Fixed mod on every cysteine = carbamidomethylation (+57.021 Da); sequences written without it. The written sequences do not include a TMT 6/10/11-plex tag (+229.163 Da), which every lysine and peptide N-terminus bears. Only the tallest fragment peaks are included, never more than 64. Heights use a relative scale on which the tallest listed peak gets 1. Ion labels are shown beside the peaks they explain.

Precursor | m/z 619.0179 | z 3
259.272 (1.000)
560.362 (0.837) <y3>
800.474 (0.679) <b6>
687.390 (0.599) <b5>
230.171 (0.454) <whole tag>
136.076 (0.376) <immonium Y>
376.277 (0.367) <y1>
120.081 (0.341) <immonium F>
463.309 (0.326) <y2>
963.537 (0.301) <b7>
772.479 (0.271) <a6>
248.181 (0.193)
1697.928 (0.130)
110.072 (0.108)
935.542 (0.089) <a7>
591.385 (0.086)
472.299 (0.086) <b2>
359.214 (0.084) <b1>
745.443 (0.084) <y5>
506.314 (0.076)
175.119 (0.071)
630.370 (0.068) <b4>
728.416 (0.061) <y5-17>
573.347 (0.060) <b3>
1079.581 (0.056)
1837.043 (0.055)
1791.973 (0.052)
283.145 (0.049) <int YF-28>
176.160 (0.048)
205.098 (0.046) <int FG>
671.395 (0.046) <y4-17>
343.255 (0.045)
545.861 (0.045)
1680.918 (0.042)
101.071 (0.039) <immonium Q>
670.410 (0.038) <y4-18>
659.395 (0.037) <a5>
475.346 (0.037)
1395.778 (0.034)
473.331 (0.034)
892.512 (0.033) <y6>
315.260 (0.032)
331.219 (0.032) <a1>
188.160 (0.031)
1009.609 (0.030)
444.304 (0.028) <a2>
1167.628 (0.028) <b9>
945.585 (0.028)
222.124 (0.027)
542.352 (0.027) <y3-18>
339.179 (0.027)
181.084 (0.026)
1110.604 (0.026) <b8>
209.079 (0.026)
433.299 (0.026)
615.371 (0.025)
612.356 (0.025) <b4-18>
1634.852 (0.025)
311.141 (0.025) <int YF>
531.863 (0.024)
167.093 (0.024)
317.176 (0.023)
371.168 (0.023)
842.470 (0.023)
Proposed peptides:
* ELTGGLYFGQPSK (high, 99%)
Modified residues: only the fixed ones | Elemental formula: C80[13C]8H137N17[15N]2O24 | Mass error: +1.4 ppm | Share of listed intensity explained: 69% | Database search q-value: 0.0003 | Species: Bacillus subtilis | Observed mass: 1854.032 Da | Order not fixed by the main ion series: none

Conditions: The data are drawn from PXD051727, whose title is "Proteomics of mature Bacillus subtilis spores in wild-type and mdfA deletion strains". Sampled organism(s): Bacillus subtilis PY79. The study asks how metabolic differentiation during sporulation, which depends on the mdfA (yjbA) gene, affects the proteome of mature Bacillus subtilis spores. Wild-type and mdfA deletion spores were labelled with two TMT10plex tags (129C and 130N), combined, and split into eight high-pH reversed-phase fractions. The sample: strain: PY79; material: mature spores; extract: high pH reversed-phase peptide fraction; fraction: 5. Cleavage enzyme: trypsin. Run on Orbitrap Fusion.